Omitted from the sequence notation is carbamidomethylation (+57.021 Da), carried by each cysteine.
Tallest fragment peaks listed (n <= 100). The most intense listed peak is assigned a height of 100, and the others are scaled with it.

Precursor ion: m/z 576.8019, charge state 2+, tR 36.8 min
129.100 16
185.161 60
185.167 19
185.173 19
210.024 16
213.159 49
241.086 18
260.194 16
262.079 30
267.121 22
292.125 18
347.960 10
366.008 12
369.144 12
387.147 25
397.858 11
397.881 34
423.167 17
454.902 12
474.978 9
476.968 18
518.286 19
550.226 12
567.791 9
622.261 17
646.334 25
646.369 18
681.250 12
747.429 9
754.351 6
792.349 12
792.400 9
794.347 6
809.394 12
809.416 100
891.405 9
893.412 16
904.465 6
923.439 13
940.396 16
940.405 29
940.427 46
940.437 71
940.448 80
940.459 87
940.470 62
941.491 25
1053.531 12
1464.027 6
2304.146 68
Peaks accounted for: 260.194: y2 +LK; 518.286: y4 +EE; 646.334: y5 +Q; 809.394: y6 +Y; 940.448: y7 +M; 1053.531: y8 +I; 213.159: b2 +VI; 893.412: b7; 185.167: a2; 567.791: prec-H2O++; 423.167: int MYQ
Best candidate: VIMYQEELK (99%)
Modifications: none
Elemental formula: C52H85N11O16S
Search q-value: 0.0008
Precursor neutral mass: 1151.589 Da
Order not fixed by the main ion series: L8-K9

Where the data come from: Digestion: trypsin.